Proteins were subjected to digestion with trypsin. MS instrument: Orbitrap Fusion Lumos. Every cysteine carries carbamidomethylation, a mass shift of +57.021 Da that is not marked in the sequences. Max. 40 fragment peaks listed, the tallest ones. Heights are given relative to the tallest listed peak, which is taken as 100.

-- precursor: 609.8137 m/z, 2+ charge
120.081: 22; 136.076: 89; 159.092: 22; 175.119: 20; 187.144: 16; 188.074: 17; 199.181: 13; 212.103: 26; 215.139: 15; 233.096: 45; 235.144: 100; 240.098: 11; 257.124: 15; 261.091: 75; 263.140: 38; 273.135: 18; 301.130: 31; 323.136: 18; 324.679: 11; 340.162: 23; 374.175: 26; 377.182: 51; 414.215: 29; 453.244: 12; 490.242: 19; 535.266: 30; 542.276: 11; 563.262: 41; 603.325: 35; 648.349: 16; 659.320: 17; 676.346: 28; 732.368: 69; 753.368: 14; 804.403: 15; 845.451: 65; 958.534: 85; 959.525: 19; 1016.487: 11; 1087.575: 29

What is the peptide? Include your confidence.
MELLELWER
Reliability: very strong, 99%

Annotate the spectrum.
159.092 -> immonium W, 175.119 -> y1+, 233.096 -> a2+, 261.091 -> b2+, 374.175 -> b3+, 490.242 -> y3+, 603.325 -> y4+, 732.368 -> y5+, 845.451 -> y6+, 958.534 -> y7+, 1087.575 -> y8+

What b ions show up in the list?
b2 and b3.